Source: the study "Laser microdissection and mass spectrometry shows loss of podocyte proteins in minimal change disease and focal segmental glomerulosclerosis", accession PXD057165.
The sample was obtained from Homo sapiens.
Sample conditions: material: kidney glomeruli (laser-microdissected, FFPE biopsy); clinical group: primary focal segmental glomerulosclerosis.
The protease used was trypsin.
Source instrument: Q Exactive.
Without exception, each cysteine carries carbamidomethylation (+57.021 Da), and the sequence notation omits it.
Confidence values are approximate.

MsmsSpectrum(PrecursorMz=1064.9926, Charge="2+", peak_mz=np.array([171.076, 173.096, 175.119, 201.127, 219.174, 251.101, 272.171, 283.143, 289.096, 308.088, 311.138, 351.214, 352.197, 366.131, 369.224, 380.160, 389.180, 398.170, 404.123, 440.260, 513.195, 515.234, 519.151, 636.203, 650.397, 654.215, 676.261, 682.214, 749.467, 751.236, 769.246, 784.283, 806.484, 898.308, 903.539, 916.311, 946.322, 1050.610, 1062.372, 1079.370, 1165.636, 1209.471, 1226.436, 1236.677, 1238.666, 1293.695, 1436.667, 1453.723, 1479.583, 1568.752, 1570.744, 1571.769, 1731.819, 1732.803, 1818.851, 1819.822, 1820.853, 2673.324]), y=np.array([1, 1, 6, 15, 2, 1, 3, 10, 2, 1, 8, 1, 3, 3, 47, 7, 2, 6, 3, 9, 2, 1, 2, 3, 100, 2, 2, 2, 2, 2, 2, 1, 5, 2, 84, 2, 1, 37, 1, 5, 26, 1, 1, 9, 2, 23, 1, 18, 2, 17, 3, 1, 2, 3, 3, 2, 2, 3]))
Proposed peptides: {"YFSYDCGADFPGVPLAPPR": "confident, 99%"}
PTMs: only the fixed ones
Precursor error: -0.8 ppm
Matched intensity: 87%
Bonds covered: 16 of 18
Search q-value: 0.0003
Source protein: Laminin subunit beta-2 (LAMB2, P55268)
Species: Homo sapiens
Precursor neutral mass: 2127.971 Da
Residues the ladder does not order: Y1-F2, P14-L15
Matched peaks: y1+ +R 175.119, y2+ +P 272.171, y3+ +P 369.224, y4+ +A 440.260, y6+ +PL 650.397, y7+ +V 749.467, y8+ +G 806.484, y9+ +P 903.539, y10+ +F 1050.610, y11+ +D 1165.636, y12+ +A 1236.677, y13+ +G 1293.695, y14+ +C 1453.723, y15+ +D 1568.752, y16+ +Y 1731.819, y17+ +S 1818.851, b2+ +YF 311.138, b3+ +S 398.170, b5+ +YD 676.261, b9+ 1079.370, b10+ +F 1226.436, b13+ +PGV 1479.583, y3-H2O+ 351.214, y3-NH3+ 352.197, b3-H2O+ 380.160, a2+ 283.143, int. SY 251.101, int. CGA 289.096, int. SYD 366.131, int. DCGA 404.123, int. FSYD 513.195